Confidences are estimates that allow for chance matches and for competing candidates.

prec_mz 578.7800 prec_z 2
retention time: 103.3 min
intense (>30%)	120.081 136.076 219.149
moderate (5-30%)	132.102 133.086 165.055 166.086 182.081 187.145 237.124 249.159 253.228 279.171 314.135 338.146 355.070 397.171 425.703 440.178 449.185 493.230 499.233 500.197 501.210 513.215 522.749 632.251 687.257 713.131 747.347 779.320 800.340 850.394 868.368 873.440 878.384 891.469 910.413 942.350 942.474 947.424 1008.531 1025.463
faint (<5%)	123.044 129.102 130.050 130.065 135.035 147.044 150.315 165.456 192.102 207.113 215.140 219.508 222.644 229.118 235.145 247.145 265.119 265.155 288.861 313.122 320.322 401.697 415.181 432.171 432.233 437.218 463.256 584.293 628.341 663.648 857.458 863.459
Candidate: FVAEHYMFL (confidence 98%)
PTMs: none
Formula: C57H77N11O13S
Share of listed intensity explained: 45%
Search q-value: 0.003
From protein: Sphingolipid delta(4)-desaturase/C4-monooxygenase DES2 (DEGS2, Q6QHC5)
Species: Homo sapiens
Fragment matches: 120.081 (imm(F)); 132.102 (y1); 136.076 (imm(Y)); 219.149 (a2); 247.145 (b2); 279.171 (y2); 338.146 (int(AEH)); 432.171 (int(HYM)); 437.218 (int(VAEH)); 501.210 (int(AEHY)); 747.347 (b6); 850.394 (a7); 878.384 (b7); 910.413 (y7); 1025.463 (b8)

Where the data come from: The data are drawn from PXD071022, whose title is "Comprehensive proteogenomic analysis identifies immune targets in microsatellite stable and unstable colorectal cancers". The sample was prepared from Homo sapiens. Conditions of this sample: material: primary tumor tissue (large intestine); clinical group: colorectal adenocarcinoma; extract: HLA class I peptides (W6/32 immunoprecipitation). These are peptides measured without any protease digest. Recorded on Orbitrap Ascend.